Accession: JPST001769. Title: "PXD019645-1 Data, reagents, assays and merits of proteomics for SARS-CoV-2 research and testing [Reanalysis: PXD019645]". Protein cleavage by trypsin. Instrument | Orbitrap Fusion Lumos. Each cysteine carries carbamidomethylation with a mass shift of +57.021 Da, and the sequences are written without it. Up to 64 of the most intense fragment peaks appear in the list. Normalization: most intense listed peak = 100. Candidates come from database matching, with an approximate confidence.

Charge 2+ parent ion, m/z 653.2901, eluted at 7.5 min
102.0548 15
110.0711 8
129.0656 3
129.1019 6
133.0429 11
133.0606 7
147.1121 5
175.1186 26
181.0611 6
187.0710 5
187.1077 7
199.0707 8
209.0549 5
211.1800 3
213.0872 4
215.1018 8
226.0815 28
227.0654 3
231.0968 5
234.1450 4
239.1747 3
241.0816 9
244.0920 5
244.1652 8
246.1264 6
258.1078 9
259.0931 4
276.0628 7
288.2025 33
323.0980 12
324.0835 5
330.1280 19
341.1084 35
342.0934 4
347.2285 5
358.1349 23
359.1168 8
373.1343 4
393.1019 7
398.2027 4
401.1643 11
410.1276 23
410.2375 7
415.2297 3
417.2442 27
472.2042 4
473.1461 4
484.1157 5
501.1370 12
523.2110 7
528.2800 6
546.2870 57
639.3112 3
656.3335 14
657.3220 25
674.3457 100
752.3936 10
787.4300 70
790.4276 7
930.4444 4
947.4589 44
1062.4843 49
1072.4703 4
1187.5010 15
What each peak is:
| m/z | ion |
|---|---|
| 175.1186 | y1 |
| 288.2025 | y2 |
| 417.2442 | y3 |
| 546.2870 | y4 |
| 674.3457 | y5 |
| 787.4300 | y6 |
| 947.4589 | y7 |
| 1062.4843 | y8 |
| 244.0920 | b2 |
| 359.1168 | b3 |
| 528.2800 | y4-H2O |
| 656.3335 | y5-H2O |
| 657.3220 | y5-NH3 |
| 226.0815 | b2-H2O |
| 227.0654 | b2-NH3 |
| 341.1084 | b3-H2O |
| 342.0934 | b3-NH3 |
| 501.1370 | b4-H2O |
| 102.0548 | a1 |
| 231.0968 | int(EE-CO) |
| 241.0816 | int(EE-H2O) |
| 258.1078 | int(QE) |
| 259.0931 | int(EE) |
| 276.0628 | int(DC) |
| 133.0429 | Imm-C(cam) |
Call: ENDCLQEELR
Conf.: high, 99%
Matched intensity: 68%; Backbone bonds with an ion: 8 of 9; Neutral mass: 1304.566 Da; Residues whose order the peaks leave open: E1-N2